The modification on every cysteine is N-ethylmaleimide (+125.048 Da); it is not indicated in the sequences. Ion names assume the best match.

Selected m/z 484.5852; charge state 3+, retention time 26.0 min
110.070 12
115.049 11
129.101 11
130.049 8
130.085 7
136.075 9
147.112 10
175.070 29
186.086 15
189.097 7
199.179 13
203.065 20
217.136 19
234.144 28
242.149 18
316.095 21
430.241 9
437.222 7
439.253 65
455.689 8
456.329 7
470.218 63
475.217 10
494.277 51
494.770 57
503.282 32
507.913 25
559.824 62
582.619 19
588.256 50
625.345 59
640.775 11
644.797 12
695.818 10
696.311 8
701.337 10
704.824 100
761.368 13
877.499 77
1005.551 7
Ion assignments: 110.070 (imm H), 129.101 (y1-H2O), 130.085 (y1-NH3), 147.112 (y1), 175.070 (a2), 203.065 (b2), 234.144 (y2), 242.149 (int(IQ)), 316.095 (b3-H2O), 439.253 (y8^2), 494.277 (y9-H2O^2), 494.770 (y9-NH3^2), 503.282 (y9^2), 559.824 (y10^2), 625.345 (y11^2), 877.499 (y8), 1005.551 (y9)
Candidates:
* DSMIQPVRPGHSK (prob. 99%)
Molecular formula: C61H102N20O19S; Calculated mass: 1450.7351 Da; Precursor error: -0.9 ppm; Matched intensity: 56%; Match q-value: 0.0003; Order taken from the database: D1-S2, P6-H11

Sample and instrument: Species in the dataset: Yarrowia lipolytica and Rhodotorula toruloides. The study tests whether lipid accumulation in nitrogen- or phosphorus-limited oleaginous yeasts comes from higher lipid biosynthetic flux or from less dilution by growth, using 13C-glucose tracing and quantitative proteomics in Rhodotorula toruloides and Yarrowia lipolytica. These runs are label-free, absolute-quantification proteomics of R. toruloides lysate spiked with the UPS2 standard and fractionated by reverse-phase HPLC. Experimental condition: strain: IFO0880; material: cells; method: label-free data-dependent acquisition, Orbitrap Fusion Lumos. Protease: trypsin. Fragmentation type: HCD.